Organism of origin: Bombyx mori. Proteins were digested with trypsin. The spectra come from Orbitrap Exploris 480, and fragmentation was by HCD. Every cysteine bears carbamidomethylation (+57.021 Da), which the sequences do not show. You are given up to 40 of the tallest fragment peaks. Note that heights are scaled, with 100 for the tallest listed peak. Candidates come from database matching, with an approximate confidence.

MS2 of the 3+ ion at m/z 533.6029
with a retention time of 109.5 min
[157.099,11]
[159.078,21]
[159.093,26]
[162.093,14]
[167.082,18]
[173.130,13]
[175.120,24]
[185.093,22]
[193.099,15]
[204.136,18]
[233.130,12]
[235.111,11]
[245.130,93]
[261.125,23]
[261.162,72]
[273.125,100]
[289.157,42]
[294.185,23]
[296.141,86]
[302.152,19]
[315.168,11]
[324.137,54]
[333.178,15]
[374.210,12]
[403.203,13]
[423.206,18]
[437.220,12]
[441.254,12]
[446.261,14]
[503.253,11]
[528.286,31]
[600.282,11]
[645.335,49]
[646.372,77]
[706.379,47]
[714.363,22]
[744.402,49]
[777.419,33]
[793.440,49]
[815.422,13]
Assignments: 159.078 [b2], 159.093 [Imm-W], 294.185 [y2], 441.254 [y3], 528.286 [y4], 714.363 [y5], 815.422 [y6]
Assignment: SAPSLAGEATWSFFK (very likely, 90%)
Modifications: none
Chemical formula: C75H107N17O22
Calculated mass: 1597.7777 Da
Precursor error: +5.8 ppm
Matched intensity: 12%
Bond coverage: 6 of 14
Precursor neutral mass: 1597.787 Da
Order not fixed by the main ion series: S1-A2, P3-A9, F14-K15